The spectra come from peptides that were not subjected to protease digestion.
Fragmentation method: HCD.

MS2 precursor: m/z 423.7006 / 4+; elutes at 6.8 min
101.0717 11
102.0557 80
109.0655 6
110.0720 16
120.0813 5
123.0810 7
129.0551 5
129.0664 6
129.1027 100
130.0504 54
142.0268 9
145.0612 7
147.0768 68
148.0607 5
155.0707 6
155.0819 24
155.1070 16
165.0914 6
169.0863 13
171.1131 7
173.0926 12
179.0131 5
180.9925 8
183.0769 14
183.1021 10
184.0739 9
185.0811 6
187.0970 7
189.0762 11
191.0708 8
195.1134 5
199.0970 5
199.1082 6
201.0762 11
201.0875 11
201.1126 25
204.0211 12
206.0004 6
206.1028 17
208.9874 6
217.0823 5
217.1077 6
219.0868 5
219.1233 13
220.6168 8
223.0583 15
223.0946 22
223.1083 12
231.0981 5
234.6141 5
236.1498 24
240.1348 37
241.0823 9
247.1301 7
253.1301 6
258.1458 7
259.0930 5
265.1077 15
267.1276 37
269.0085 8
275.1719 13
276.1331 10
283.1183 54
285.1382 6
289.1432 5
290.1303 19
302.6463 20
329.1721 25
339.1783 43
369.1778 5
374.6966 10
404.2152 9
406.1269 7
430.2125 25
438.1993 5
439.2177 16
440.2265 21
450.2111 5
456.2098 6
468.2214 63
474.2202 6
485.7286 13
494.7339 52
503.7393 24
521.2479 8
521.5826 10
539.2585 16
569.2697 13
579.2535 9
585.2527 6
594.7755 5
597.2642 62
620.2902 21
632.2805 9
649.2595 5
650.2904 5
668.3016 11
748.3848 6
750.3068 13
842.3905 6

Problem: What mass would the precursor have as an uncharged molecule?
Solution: 1690.773 Da; that is (m/z − 1.00728) times 4.

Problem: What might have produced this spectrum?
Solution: EAREEAEEKSEEKQ (0.99)

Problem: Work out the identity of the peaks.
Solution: 102.0557: a1 | 147.0768: y1 | 468.2214: b4-H2O | 597.2642: b5-H2O | 130.0504: y1-NH3 | 494.7339: y8-H2O²⁺ | 339.1783: b3-H2O | 430.2125: y7-H2O²⁺ | 503.7393: y8²⁺ | 620.2902: y5 | 439.2177: y7²⁺ | 539.2585: y9²⁺ | 183.0769: b2-H2O | 275.1719: y2 | 173.0926: a2 | 201.0875: b2 | 101.0717: immonium Q | 668.3016: y11²⁺ | 521.5826: y13³⁺ | 374.6966: y6²⁺ | 241.0823: EE-H2O internal | 404.2152: y3 | 258.1458: y2-NH3 | 129.0664: y1-H2O | 748.3848: y6 | 474.2202: EEKS internal | 594.7755: y10-H2O²⁺ | 234.6141: b4-H2O²⁺ | 259.0930: EE internal | 217.0823: SE internal | 231.0981: EE-CO internal

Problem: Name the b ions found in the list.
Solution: b2.

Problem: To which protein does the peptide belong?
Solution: Ran-specific GTPase-activating protein (Ranbp1, P34022), residues 190 to 203.

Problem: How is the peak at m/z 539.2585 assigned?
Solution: At m/z 539.2585 the ion is y9²⁺, which denotes the last 9 residues (AEEKSEEKQ), charge 2+.